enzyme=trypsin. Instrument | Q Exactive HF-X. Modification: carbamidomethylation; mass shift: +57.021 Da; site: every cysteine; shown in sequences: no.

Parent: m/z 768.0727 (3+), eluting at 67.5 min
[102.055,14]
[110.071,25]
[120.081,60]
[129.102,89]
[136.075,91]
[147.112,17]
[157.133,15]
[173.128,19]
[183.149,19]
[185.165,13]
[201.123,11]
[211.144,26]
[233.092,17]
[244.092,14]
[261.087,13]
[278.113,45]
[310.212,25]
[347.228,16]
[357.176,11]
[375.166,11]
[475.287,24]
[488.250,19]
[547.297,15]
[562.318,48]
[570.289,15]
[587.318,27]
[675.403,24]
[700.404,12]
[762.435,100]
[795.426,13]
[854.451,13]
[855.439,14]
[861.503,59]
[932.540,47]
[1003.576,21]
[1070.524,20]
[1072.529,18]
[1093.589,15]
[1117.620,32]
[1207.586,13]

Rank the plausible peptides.
YNPLVLENELNAAVSLSGASLK (0.90)

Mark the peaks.
102.06 E immonium, 129.10 y1-H2O, 136.08 Y immonium, 147.11 y1, 183.15 int. PL-CO, 201.12 y4-NH3++, 211.14 int. PL, 244.09 int. EN, 261.09 b2-NH3, 278.11 b2, 310.21 int. PLV, 347.23 y3, 357.18 int. LEN, 375.17 b3, 475.29 y5, 488.25 b4, 562.32 y6, 570.29 b5-NH3, 587.32 b5, 675.40 y7, 700.40 b6, 762.44 y8, 861.50 y9, 932.54 y10, 1003.58 y11, 1072.53 b9, 1117.62 y12

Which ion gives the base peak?
The signal at m/z 762.435 corresponds to y8, namely the last 8 residues (SLSGASLK), charge 1+.